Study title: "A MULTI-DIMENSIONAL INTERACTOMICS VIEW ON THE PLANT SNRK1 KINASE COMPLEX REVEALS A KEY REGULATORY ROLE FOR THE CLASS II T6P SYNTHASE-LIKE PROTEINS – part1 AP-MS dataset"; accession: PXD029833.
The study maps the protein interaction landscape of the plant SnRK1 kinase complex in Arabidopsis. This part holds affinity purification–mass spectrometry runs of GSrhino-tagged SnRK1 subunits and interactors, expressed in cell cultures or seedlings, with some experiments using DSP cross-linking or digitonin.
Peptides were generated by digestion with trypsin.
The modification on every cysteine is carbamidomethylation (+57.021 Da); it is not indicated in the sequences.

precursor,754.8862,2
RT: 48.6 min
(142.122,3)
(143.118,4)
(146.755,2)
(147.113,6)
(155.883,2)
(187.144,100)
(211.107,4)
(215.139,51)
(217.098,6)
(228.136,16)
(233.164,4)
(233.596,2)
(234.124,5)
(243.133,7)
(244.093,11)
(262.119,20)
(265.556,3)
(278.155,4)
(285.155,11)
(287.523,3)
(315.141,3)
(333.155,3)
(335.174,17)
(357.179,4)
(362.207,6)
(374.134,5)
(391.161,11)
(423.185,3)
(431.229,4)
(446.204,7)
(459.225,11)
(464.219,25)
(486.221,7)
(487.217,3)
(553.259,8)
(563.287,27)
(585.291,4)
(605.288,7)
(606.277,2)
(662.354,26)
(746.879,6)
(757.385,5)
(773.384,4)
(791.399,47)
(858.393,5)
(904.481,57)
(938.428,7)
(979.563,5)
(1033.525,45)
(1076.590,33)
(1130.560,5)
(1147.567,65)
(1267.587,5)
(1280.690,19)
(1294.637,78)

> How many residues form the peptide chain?
Residue count: 13.

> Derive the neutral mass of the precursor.
The m/z less the proton mass (1.00728), all multiplied by 2, is 1507.758 Da.

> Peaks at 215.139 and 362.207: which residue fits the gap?
Measured gap 147.068 versus residue mass 147.068: a match to phenylalanine (F).

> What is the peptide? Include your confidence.
TLFNELEVVEGMK
Confidence: confident, 99%

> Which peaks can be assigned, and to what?
147.11: y1+, 187.14: a2+, 215.14: b2+, 234.12: internal FN-CO, 243.13: internal EL, 244.09: internal NE, 262.12: internal FN, 278.16: y2+, 335.17: y3+, 357.18: internal NEL, 362.21: b3+, 391.16: internal FNE, 446.20: y4-H2O+, 459.23: b4-NH3+, 464.22: y4+, 486.22: internal NELE, 563.29: y5+, 605.29: b5+, 662.35: y6+, 773.38: y7-H2O+, 791.40: y7+, 904.48: y8+, 1033.53: y9+, 1147.57: y10+, 1294.64: y11+

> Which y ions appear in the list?
y1, y2, y3, y4, y5, y6, y7, y8, y9, y10 and y11.

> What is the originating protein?
Chaperonin CPN60, mitochondrial (CPN60, P29197), residues 212 to 224; number of other genes with the same peptide: 5.

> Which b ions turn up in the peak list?
b2, b3 and b5.